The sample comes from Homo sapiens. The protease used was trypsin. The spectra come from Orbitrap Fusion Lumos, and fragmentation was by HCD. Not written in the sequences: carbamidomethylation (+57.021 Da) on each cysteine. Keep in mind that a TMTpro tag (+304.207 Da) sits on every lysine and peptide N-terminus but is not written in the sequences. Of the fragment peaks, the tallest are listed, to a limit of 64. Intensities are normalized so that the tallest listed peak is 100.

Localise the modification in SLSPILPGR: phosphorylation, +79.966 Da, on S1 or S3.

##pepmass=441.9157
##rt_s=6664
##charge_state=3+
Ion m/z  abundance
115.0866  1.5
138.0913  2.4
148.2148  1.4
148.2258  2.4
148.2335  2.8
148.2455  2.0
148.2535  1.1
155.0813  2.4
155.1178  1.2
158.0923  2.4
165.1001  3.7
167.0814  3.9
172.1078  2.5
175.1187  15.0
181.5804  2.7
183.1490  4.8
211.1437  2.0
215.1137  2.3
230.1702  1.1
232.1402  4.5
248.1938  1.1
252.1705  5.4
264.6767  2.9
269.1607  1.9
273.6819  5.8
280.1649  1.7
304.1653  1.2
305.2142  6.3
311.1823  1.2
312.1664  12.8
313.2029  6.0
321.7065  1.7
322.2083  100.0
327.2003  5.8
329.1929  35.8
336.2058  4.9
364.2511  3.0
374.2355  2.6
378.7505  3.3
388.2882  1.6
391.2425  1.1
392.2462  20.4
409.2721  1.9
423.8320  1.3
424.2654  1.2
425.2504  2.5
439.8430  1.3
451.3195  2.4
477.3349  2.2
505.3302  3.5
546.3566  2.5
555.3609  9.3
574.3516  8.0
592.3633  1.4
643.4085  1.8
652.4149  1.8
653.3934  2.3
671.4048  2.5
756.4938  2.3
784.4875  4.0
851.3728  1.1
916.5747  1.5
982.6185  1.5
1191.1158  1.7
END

b1 at 392.2462 and b2 at 505.3302 will fit S3 but will not fit S1. The site is S3: SLS(ph)PILPGR.

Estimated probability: 99%
Fragment ions:
y1-NH3	158.0923
y3(2+)	165.1001
y1	175.1187
y2-NH3	215.1137
y2	232.1402
intact tag	305.2142
y3-H2O	311.1823
y3-NH3	312.1664
y3	329.1929
a1	364.2511
b1	392.2462
y4-H2O	424.2654
y4-NH3	425.2504
a2	477.3349
b2	505.3302
y5	555.3609
b3-H3PO4	574.3516
y6	652.4149
b4-H3PO4	671.4048
b5-H3PO4	784.4875